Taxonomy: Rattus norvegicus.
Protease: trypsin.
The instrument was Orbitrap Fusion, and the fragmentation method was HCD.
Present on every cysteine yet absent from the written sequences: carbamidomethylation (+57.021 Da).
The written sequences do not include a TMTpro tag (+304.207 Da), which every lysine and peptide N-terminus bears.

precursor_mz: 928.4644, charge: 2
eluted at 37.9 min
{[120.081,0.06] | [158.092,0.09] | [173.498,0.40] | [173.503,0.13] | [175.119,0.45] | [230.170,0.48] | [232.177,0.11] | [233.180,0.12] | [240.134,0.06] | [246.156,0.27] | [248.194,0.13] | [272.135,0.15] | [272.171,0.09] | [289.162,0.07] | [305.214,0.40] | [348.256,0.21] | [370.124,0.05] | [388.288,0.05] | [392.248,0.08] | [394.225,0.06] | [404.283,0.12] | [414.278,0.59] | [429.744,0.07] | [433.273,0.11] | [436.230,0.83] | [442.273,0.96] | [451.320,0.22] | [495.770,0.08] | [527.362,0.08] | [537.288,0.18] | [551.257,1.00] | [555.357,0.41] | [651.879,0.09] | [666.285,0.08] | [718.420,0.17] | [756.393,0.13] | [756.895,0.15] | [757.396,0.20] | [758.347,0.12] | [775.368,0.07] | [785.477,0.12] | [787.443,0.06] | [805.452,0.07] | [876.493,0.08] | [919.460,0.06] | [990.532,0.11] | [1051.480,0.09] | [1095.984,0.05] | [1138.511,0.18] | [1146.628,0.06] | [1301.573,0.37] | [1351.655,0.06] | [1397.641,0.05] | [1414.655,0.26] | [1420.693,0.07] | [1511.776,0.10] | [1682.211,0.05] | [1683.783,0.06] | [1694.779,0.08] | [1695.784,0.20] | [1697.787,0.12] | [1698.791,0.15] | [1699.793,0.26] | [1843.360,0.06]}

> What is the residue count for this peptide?
Residue count: 13.

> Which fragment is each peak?
175.12 (y1 +R), 289.16 (y2 +N), 436.23 (y3 +F), 551.26 (y4 +D), 666.29 (y5 +D), 1051.48 (y9), 1138.51 (y10 +S), 1301.57 (y11 +Y), 1414.66 (y12 +L), 442.27 (b1 +H), 555.36 (b2 +L), 718.42 (b3 +Y), 805.45 (b4 +S), 876.49 (b5 +A), 990.53 (b6 +N), 495.77 (b6++), 1420.69 (b10), 158.09 (y1-NH3), 272.14 (y2-NH3), 1397.64 (y12-NH3), 787.44 (b4-H2O), 537.29 (b7-H2O++), 414.28 (a1), 527.36 (a2), 919.46 (parent-H2O++), 120.08 (imm F), 305.21 (cleaved tag)

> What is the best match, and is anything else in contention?
* HLYSANTVDDFNR (confidence 0.99)

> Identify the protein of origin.
A-type potassium channel modulatory protein DPP6 (Dpp6, P46101), residues 507 to 519.

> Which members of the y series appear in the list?
y1, y2, y3, y4, y5, y9, y10, y11 and y12.

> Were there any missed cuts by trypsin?
Missed sites: 0.

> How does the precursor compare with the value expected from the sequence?
Calculation gives m/z 928.4665, hence an error of -2.3 ppm.